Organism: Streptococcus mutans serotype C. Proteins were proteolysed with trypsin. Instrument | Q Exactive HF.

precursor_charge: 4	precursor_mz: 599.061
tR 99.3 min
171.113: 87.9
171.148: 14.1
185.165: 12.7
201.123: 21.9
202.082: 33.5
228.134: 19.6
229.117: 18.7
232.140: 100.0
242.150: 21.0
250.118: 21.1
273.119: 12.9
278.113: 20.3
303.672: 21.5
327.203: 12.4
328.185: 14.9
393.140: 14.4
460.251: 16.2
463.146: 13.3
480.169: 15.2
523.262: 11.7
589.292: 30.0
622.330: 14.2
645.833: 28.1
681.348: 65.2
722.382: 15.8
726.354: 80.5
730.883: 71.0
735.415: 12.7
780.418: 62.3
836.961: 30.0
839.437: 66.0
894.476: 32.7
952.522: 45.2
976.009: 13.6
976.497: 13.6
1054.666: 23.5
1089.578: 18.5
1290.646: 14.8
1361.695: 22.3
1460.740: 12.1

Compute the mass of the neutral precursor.
It comes to 2392.215 Da, via (m/z − 1.00728) × 4.

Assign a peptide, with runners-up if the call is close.
GLASNYDIVVASNHLIHELDGR
Probability: 99%

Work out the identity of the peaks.
232.140 -> y2; 460.251 -> y4; 589.292 -> y5; 726.354 -> y6; 839.437 -> y7; 952.522 -> y8; 1089.578 -> y9; 1290.646 -> y11; 645.833 -> y11++; 1361.695 -> y12; 681.348 -> y12++; 730.883 -> y13++; 780.418 -> y14++; 836.961 -> y15++; 894.476 -> y16++; 976.009 -> y17++; 171.113 -> b2; 242.150 -> b3; 201.123 -> int(DI-CO); 202.082 -> int(SN); 229.117 -> int(DI); 250.118 -> int(NY-CO); 273.119 -> int(ASN); 278.113 -> int(NY); 328.185 -> int(DIV); 393.140 -> int(NYD); 480.169 -> int(SNYD)